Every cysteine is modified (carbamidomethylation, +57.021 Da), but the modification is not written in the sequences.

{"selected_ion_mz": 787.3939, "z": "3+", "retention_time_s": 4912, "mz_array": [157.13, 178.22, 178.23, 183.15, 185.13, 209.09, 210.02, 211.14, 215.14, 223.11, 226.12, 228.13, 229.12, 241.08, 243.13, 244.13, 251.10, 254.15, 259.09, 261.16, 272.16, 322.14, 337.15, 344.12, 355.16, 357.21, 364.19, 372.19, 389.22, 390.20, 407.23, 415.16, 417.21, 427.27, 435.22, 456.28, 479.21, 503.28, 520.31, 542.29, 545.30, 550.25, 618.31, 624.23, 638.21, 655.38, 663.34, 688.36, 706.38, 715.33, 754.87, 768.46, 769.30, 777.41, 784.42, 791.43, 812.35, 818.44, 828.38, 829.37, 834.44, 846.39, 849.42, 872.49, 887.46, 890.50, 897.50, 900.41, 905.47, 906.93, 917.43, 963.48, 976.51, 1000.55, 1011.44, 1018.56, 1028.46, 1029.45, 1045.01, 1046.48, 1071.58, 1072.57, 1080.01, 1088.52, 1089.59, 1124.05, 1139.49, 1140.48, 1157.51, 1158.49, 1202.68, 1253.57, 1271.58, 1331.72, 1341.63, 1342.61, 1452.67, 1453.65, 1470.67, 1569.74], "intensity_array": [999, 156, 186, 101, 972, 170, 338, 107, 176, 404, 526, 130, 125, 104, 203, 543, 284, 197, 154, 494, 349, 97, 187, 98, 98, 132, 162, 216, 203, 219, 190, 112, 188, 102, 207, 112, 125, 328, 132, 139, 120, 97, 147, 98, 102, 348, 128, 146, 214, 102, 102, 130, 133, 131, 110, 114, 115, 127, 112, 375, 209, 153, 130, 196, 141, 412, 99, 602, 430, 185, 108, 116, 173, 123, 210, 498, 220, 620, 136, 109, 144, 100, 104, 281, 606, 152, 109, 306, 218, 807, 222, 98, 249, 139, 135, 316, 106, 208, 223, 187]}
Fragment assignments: none
Top hit: no reliable match
Precursor neutral mass: 2359.160 Da

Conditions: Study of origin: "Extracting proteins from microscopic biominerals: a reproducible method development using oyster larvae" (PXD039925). Taxon: Magallana hongkongensis. Recorded for this sample: material: larval shell; time: larva. Cleaved with trypsin. The peptide ions were fragmented by HCD; the mass spectrometer was Orbitrap Fusion Lumos.